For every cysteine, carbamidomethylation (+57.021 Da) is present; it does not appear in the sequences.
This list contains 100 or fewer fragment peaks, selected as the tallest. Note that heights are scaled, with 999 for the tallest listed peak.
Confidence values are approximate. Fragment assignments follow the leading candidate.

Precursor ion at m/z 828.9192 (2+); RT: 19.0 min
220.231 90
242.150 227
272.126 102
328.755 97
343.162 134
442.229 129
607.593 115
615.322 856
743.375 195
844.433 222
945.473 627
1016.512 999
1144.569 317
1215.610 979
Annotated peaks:
mz,ion
242.150,b3
272.126,internal-AEA
442.229,b5
615.322,y6
743.375,y7
844.433,y8
945.473,y9
1016.512,y10
1144.569,y11
1215.610,y12
ID: AAVAEAQATTQPSAGQR 0.99
Mods: none
Mass error: +0.7 ppm
Explained intensity: 91%
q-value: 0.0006
Observed mass: 1655.824 Da

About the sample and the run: Species of origin: Paramecium tetraurelia. Proximity-labelled proteins separated in gel; plugs destained, reduced (DTT), alkylated (IAA), trypsin digested, ZipTip desalted; nano-LC C18 98-min gradient on Q Exactive Plus, positive mode, Top20 HCD DDA. The peptides come from proteins digested with trypsin.